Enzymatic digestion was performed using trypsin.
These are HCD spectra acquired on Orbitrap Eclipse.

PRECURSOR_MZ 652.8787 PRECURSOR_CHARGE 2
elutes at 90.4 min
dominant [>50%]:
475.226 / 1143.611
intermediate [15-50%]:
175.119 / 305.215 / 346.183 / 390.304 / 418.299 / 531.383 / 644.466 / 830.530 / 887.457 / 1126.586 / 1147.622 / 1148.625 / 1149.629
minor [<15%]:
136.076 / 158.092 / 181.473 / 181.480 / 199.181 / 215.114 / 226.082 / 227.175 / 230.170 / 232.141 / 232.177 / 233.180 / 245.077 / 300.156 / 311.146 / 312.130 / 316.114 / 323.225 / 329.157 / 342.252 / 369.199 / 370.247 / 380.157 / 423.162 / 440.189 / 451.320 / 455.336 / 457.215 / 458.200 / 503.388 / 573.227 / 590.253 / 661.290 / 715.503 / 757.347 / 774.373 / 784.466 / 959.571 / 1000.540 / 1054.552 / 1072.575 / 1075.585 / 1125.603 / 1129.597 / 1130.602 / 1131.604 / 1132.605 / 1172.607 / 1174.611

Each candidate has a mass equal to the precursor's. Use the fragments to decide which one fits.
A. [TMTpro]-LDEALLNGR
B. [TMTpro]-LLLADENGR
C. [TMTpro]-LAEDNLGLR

Best fit: B

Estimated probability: 99%
Peak assignments: 158.092: y1-NH3, 175.119: y1, 199.181: int. LL-CO, 215.114: y2-NH3, 227.175: int. LL, 232.141: y2, 245.077: int. DE, 300.156: int. LAD, 305.215: tag ion, 316.114: int. ADE, 329.157: y3-NH3, 346.183: y3, 390.304: a1, 418.299: b1, 457.215: y4-H2O, 458.200: y4-NH3, 475.226: y4, 503.388: a2, 531.383: b2, 573.227: y5-NH3, 590.253: y5, 644.466: b3, 661.290: y6, 715.503: b4, 757.347: y7-NH3, 774.373: y7, 830.530: b5, 887.457: y8, 959.571: b6